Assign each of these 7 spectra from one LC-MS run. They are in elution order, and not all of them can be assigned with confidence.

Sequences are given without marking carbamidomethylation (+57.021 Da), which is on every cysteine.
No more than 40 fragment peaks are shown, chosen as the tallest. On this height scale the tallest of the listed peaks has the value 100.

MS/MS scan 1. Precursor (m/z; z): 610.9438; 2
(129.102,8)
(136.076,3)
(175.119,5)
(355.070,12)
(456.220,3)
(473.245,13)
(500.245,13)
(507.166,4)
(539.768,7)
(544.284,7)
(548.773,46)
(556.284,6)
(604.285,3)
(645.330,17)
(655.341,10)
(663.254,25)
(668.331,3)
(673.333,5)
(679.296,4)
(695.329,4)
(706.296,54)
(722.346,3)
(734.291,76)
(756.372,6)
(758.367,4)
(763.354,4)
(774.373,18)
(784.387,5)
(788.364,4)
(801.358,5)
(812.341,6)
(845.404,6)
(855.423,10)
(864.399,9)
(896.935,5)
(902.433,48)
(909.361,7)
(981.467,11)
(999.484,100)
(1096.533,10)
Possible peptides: none found
Neutral mass: 1219.873 Da
A peptide near this m/z would explain some peaks: MYQGGAGAPPGAETAGPGSR/3 at m/z 611.28, with y1 175.119, y5 473.245, y6 544.284, y7 645.330, y8 774.373, y10 902.433, y11 999.484, y12 1096.533

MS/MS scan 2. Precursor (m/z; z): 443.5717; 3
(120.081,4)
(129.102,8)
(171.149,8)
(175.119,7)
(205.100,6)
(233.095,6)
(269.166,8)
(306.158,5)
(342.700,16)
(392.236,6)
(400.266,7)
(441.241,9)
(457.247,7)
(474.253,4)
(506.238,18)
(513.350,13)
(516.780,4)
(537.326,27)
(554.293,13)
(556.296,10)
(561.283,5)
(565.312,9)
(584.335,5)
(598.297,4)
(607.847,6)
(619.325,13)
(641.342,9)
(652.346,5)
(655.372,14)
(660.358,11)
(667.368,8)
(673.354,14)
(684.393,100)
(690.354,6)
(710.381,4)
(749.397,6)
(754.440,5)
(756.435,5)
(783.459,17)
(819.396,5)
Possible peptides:
1. GKVPQEAIAEMR | probable, 90%
Modifications: none | Calculated monoisotopic mass: 1327.6918 Da | Intensity explained: 13% | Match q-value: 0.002 | Neutral mass: 1327.693 Da
Marked peaks:
175.119,y1
306.158,y2
506.238,y4
619.325,y5
690.354,y6
710.381,b7
819.396,y7

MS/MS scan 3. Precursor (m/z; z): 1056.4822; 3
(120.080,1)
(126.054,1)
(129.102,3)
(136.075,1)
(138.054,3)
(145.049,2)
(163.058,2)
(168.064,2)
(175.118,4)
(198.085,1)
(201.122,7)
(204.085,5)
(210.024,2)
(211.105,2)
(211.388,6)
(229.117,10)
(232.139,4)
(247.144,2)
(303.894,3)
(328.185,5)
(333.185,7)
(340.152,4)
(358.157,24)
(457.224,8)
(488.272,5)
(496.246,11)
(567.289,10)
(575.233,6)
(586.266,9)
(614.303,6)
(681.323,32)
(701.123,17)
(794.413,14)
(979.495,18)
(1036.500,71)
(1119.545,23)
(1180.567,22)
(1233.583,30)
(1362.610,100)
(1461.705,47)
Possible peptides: unidentified
Neutral mass: 3166.425 Da

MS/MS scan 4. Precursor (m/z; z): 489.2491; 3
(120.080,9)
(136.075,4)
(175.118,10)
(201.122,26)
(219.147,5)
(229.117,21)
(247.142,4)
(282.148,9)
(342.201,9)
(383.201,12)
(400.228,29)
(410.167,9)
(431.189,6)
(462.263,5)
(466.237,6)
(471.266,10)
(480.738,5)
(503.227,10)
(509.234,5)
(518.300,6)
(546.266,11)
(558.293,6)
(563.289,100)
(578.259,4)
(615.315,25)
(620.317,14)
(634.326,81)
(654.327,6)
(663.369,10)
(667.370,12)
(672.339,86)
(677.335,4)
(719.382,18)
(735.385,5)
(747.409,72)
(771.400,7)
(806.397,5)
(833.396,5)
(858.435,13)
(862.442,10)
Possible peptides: none found
Neutral mass: 1464.725 Da

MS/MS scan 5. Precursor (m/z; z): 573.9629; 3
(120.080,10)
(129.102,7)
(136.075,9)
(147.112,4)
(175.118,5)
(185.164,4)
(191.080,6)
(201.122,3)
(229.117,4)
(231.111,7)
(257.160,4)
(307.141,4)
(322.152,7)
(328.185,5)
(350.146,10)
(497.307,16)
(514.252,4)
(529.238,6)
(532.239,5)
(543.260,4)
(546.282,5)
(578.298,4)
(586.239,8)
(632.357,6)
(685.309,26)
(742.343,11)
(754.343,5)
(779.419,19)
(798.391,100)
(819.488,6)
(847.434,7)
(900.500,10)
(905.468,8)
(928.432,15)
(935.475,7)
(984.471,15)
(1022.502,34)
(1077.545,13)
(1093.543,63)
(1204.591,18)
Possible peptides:
1. ADIDVIANEFEIDKK | probable, 90%
Modifications: none | Calculated monoisotopic mass: 1718.8727 Da | Intensity explained: 30% | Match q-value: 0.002 | Neutral mass: 1718.867 Da
Marked peaks:
120.080,immonium F
129.102,y1-H2O
147.112,y1
328.185,internal IDV
514.252,b5
632.357,y5
779.419,y6
1022.502,y8
1093.543,y9

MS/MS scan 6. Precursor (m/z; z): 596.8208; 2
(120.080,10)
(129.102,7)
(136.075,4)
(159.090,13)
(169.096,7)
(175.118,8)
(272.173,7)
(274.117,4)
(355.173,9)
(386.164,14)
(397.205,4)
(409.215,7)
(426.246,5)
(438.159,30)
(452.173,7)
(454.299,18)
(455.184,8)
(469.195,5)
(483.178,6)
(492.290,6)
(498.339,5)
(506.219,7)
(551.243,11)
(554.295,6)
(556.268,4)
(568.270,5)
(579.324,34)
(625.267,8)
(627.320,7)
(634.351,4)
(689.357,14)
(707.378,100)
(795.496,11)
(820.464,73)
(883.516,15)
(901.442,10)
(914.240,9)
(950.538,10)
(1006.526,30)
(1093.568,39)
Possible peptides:
1. VSWIQSAVFR | secure, 98%
Modifications: none | Calculated monoisotopic mass: 1191.6400 Da | Intensity explained: 52% | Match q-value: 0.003 | Neutral mass: 1191.627 Da
Marked peaks:
120.080,immonium F
159.090,immonium W
169.096,b2-H2O
175.118,y1
274.117,internal SW
355.173,b3-H2O
492.290,y4
579.324,y5
707.378,y6
820.464,y7
1093.568,y9

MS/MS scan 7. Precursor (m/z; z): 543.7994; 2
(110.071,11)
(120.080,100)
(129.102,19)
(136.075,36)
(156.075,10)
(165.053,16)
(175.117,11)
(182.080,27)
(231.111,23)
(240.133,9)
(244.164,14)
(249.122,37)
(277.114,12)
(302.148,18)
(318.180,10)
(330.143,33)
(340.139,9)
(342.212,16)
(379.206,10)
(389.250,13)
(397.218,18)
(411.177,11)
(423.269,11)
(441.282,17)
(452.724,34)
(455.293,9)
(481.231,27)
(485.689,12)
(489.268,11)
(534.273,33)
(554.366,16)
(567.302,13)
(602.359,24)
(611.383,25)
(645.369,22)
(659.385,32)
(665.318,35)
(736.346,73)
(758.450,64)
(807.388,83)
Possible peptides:
1. VGGKVLGFFY | probable, 95%
Modifications: none | Calculated monoisotopic mass: 1085.5910 Da | Intensity explained: 34% | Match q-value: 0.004 | Neutral mass: 1085.584 Da
Marked peaks:
120.080,immonium F
129.102,a2
136.075,immonium Y
182.080,y1
318.180,internal LGF
342.212,b4
423.269,b5-H2O
441.282,b5
554.366,b6
611.383,b7
758.450,b8

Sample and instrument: The analysed material came from Polytomella sp. SAG 198.80. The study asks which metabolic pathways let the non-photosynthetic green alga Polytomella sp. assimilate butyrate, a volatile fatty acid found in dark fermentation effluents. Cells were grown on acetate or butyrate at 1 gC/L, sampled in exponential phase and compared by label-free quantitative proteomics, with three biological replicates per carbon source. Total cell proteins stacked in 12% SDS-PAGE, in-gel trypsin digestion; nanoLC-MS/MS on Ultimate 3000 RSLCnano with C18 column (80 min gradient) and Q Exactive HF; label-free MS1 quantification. Sample conditions: strain: SAG 198.80; material: cells; medium: HAP medium with acetate (1 gC/L); time: exponential growth phase. The digestion used trypsin. Acquisition instrument: Q Exactive HF.